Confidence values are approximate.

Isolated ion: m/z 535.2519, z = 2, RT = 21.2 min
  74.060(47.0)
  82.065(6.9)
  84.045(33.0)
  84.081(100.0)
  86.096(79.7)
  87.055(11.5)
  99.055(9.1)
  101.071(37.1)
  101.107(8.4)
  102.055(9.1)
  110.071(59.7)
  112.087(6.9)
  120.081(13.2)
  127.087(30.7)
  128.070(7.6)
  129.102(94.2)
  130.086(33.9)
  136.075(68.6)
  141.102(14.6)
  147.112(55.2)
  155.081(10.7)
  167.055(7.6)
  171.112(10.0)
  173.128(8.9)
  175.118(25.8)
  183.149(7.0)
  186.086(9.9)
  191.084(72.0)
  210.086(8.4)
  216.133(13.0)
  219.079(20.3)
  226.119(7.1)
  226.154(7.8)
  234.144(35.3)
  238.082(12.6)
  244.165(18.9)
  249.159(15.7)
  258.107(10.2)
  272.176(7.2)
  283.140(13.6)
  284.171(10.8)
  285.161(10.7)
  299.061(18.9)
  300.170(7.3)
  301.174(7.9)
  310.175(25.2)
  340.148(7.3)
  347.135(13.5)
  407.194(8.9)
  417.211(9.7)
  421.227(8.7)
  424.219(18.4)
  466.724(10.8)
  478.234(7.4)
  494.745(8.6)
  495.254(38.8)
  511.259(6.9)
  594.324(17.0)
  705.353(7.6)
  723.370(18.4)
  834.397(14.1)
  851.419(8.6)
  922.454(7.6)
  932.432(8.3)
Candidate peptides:
#1 M(ox)AQEVANYK (prob. 0.99)
Chemical formula: C45H72N12O16S | Monoisotopic mass: 1068.4910 Da | Mass error: -1.6 ppm | Bond coverage: 8 of 8 | From protein: HMG2-induced ER-remodeling protein 1 (HER1, Q12276) | Observed mass: 1068.489 Da
Ion assignments:
| m/z | ion |
|---|---|
| 147.112 | y1+ |
| 310.175 | y2+ |
| 424.219 | y3+ |
| 495.254 | y4+ |
| 594.324 | y5+ |
| 723.370 | y6+ |
| 851.419 | y7+ |
| 922.454 | y8+ |
| 219.079 | b2+ |
| 347.135 | b3+ |
| 129.102 | y1-H2O+ |
| 130.086 | y1-NH3+ |
| 407.194 | y3-NH3+ |
| 478.234 | y4-NH3+ |
| 705.353 | y6-H2O+ |
| 834.397 | y7-NH3+ |
| 417.211 | y7-H2O++ |
| 155.081 | b2-CH4SO+ |
| 283.140 | b3-CH4SO+ |
| 191.084 | a2+ |
| 84.045 | immonium E-H2O |
| 84.081 | immonium K-NH3 |
| 87.055 | immonium N |
| 101.071 | immonium Q |
| 101.107 | immonium K |
| 102.055 | immonium E |
| 136.075 | immonium Y |

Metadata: Organism(s): Saccharomyces cerevisiae. Experimental condition: material: purified Dot1p protein (gel band). Digestion enzyme: trypsin. Measured on Q Exactive HF.